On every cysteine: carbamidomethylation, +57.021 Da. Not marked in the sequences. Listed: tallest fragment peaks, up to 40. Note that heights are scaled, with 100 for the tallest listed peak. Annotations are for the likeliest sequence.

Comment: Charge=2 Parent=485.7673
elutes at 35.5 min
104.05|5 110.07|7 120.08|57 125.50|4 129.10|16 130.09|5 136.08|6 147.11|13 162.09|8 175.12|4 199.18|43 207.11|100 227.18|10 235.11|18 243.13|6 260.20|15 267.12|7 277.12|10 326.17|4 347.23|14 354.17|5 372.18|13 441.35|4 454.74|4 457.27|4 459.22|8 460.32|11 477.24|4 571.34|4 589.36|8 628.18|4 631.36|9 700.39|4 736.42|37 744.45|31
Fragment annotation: y1 +K at 147.11 | y2 +L at 260.20 | y3 +S at 347.23 | y4 +I at 460.32 | y5 +E at 589.36 | y6 +F at 736.42 | b2 +SF at 235.11 | y1-H2O at 129.10 | y1-NH3 at 130.09 | y5-H2O at 571.34 | a2 at 207.11 | internal-EI at 243.13 | internal-FE at 277.12 | internal-FEIS at 477.24 | imm. F at 120.08
Call: SFFEISLK [high]
Modified residues: none | Chemical formula: C47H71N9O13 | Error: +3.0 ppm | Backbone bonds with an ion: 6 of 7 | Observed mass: 969.520 Da | Order not fixed by the main ion series: S1-F2

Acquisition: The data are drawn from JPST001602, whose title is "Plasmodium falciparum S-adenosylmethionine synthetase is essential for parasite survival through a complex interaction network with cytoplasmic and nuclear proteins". The sample: organism: Plasmodium falciparum; strain: NF54; extract: streptavidin pull-down of biotinylated proteins; method: nanoLC-MS/MS Orbitrap Exploris 480 DDA positive mode. Enzymatic digestion was performed using trypsin. The fragments were produced by HCD.